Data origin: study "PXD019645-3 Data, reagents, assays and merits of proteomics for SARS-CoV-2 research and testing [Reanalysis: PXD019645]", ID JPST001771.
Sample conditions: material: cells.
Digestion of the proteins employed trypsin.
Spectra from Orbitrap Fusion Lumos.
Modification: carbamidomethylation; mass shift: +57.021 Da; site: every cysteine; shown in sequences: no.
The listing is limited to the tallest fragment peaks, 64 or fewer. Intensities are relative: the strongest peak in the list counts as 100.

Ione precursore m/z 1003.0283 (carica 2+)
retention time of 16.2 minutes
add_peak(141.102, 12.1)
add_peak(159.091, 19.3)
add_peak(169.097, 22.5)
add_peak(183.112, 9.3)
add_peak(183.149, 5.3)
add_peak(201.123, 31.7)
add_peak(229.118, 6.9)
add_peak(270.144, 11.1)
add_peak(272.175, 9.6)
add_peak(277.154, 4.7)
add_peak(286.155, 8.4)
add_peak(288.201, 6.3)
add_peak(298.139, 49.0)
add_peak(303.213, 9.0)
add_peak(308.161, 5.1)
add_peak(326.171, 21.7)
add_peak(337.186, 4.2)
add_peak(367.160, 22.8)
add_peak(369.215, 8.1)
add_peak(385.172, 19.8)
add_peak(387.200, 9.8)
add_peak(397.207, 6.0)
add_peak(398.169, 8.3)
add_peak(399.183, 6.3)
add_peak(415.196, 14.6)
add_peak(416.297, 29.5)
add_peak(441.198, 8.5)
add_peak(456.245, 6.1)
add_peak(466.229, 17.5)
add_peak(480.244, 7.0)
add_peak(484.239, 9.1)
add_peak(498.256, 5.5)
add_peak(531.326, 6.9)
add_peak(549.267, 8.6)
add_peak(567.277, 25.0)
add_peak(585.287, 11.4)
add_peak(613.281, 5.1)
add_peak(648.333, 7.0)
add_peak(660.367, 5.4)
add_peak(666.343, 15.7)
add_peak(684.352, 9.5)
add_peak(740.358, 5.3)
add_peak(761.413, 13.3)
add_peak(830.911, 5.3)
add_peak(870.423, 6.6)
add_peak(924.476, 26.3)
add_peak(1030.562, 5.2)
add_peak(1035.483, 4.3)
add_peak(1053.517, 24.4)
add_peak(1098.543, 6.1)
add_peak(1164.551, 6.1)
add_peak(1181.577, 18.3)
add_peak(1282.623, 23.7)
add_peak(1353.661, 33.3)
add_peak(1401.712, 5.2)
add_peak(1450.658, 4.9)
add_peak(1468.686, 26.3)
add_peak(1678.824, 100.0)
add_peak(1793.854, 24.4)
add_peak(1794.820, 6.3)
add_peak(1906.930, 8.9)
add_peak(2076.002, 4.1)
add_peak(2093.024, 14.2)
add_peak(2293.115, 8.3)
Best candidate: YLVEVEELAEEVLADKR
Confidence: 90%
Monoisotopic mass: 2004.0415 Da; Matched intensity: 3%; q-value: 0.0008
Explained peaks:
303.213 y(2)
1030.562 y(9)
1401.712 y(12)
277.154 b(2)